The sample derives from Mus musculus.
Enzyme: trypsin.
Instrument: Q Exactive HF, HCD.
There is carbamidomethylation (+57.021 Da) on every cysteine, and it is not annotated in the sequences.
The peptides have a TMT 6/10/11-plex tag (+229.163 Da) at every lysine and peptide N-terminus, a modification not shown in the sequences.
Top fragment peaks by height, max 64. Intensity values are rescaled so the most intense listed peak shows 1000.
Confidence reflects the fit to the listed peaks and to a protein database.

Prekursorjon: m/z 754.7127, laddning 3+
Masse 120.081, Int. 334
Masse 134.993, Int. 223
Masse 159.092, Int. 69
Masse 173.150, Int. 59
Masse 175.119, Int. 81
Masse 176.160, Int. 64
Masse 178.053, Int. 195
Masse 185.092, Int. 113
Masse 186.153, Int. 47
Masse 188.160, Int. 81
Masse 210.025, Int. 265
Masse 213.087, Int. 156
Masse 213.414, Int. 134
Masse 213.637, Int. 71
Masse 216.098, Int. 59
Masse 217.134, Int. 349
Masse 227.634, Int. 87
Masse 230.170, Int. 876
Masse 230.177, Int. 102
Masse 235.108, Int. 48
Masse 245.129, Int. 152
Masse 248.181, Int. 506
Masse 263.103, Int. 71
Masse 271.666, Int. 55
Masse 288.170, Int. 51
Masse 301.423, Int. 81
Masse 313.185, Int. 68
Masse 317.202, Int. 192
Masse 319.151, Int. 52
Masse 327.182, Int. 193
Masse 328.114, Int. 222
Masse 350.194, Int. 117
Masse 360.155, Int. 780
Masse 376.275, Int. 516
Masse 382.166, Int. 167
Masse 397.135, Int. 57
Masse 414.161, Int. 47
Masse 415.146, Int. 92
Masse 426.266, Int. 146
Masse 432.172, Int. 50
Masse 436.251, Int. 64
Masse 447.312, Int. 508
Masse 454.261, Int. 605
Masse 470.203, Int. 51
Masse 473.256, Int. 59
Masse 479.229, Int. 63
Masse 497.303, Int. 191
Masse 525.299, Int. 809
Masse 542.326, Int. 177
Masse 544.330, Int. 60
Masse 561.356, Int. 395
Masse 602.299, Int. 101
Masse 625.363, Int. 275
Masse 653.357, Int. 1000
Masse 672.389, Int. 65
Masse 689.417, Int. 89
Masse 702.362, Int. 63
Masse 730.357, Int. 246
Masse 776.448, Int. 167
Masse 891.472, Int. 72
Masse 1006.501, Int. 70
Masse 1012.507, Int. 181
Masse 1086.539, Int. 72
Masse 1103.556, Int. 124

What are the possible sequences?
SHAQPFDFPDDSQNAK
Certainty: 99%
Other contenders: n/a

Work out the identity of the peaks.
376.275 is y1, 447.312 is y2, 561.356 is y3, 689.417 is y4, 776.448 is y5, 891.472 is y6, 1006.501 is y7, 1103.556 is y8, 317.202 is b1, 454.261 is b2, 227.634 is b2^2, 525.299 is b3, 653.357 is b4, 327.182 is b4^2, 1012.507 is b7, 544.330 is y3-NH3, 672.389 is y4-NH3, 436.251 is b2-H2O, 426.266 is a2, 497.303 is a3, 625.363 is a4, 185.092 is int PD-CO, 213.087 is int PD, 216.098 is int SQ, 217.134 is int PF-CO, 235.108 is int FD-CO, 245.129 is int PF, 263.103 is int FD, 328.114 is int PDD, 360.155 is int PFD, 415.146 is int PDDS, 120.081 is F immonium, 230.170 is intact tag

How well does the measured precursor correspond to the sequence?
Taking 754.7112 as the calculated m/z, the error equals +2.0 ppm.